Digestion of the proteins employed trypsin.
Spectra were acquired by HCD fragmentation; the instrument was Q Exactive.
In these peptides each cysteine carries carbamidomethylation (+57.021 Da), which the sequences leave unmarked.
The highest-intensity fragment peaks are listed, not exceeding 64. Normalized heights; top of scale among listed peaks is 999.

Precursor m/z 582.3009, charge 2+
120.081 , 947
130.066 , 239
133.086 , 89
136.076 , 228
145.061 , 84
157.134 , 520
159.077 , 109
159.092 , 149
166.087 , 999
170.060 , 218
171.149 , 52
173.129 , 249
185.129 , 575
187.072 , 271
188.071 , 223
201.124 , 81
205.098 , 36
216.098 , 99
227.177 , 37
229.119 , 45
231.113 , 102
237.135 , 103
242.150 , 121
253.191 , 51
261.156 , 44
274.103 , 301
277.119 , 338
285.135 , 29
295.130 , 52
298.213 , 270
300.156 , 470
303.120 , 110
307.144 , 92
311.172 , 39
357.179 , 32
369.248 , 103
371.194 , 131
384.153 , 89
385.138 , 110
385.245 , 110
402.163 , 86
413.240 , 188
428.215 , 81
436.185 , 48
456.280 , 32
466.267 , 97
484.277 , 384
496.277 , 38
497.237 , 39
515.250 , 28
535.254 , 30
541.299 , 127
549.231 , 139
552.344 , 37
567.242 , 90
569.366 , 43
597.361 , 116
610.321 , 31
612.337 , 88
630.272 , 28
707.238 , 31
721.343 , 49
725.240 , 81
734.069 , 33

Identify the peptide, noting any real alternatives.
AILADIQSGEF
Assignment confidence: 99%

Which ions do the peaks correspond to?
120.081 is immonium F, 145.061 is internal SG, 157.134 is a2, 159.077 is internal AD-CO, 166.087 is y1, 185.129 is b2, 187.072 is internal AD, 201.124 is internal DI-CO, 216.098 is internal QS, 227.177 is internal IL, 229.119 is internal DI, 242.150 is internal IQ, 274.103 is internal SGE, 277.119 is y2-H2O, 295.130 is y2, 298.213 is b3, 300.156 is internal LAD, 357.179 is internal DIQ, 369.248 is b4, 402.163 is internal QSGE, 413.240 is internal ILAD, 428.215 is internal ADIQ, 456.280 is a5, 466.267 is b5-H2O, 484.277 is b5, 549.231 is y5-H2O, 567.242 is y5, 569.366 is a6, 597.361 is b6

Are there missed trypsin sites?
Missed sites: 0.